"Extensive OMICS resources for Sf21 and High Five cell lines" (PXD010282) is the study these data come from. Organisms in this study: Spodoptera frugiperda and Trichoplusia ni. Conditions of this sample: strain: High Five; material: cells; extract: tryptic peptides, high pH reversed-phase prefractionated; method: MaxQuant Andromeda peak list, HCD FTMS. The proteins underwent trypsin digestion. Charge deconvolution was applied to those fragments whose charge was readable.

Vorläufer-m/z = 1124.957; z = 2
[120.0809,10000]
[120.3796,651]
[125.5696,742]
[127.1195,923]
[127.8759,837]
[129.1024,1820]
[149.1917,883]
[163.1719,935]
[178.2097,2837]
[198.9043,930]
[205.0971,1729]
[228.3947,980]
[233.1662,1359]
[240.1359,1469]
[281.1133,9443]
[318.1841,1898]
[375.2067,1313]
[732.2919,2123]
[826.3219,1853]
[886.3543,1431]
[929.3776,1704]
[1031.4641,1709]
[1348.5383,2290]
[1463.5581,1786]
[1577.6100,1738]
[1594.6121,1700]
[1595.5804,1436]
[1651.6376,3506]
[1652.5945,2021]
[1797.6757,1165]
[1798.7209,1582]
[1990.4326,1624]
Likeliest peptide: KEEKEEEESDDDMGFGLFD
ID confidence: strong, 90%
Alternative assignments: none found
Monoisotopic mass: 2247.9002 Da; Intensity explained: 66%; Backbone bonds with an ion: 7 of 18; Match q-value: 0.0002; Protein match: 60S acidic ribosomal protein P0 (LOC113492956, A0A7E5VDX7); Order not fixed by the main ion series: K1-E8, S9-D11, G16-L17, F18-D19
Peak labels: imm(F) = 120.0809; int. GF = 205.0971; b2-H2O = 240.1359; y2 = 281.1133; int. FGL = 318.1841; int. GFGL = 375.2067; b12^2+ = 732.2919; b14^2+ = 826.3219; b8 = 1031.4641; b11 = 1348.5383; b12 = 1463.5581; b13-NH3 = 1577.6100; b13 = 1594.6121; b14 = 1651.6376; b15 = 1798.7209